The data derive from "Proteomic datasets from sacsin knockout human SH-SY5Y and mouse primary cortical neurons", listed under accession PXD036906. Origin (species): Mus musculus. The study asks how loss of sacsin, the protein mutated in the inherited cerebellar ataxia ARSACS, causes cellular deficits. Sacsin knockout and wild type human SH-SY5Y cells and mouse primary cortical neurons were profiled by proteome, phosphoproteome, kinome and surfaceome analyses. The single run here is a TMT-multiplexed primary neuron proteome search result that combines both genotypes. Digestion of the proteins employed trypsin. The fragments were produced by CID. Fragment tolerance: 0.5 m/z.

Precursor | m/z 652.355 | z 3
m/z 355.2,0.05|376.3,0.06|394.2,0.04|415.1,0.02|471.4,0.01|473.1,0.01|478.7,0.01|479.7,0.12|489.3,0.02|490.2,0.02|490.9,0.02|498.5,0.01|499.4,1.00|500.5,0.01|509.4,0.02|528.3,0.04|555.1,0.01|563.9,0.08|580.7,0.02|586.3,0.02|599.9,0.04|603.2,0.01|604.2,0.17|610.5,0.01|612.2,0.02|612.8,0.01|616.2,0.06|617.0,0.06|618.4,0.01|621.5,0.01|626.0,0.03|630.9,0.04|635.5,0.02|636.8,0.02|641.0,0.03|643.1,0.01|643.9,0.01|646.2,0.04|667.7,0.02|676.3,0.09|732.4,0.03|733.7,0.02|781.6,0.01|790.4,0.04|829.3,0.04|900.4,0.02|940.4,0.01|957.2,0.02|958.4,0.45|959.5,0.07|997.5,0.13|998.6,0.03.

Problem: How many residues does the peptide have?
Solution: The peptide is 14 residues long.

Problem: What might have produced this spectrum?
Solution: [TMT6plex]-GTSEPQEPPAQDLK[TMT6plex] (very strong)

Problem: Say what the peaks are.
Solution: [(376.3, "y1"), (479.7, "b7^2"), (489.3, "y2"), (490.2, "y7-H2O^2"), (499.4, "y7^2"), (528.3, "b8^2"), (563.9, "y8^2"), (604.2, "b4 or y3"), (612.2, "b10^2"), (676.3, "y10^2 or b11^2"), (732.4, "y4"), (790.4, "b13^2"), (829.3, "b6"), (900.4, "y6"), (958.4, "b7"), (959.5, "b7 M+1"), (997.5, "y7"), (998.6, "y7 M+1")]

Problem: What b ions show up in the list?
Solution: b6, b7, b8, b10 and b13.

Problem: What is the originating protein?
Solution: Breast cancer anti-estrogen resistance protein 1 (Bcar1, Q61140), residues 496 to 509.

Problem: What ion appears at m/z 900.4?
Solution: m/z: 900.4 | Ion: y6 | Description: the last 6 residues (PAQDLK), charge 1+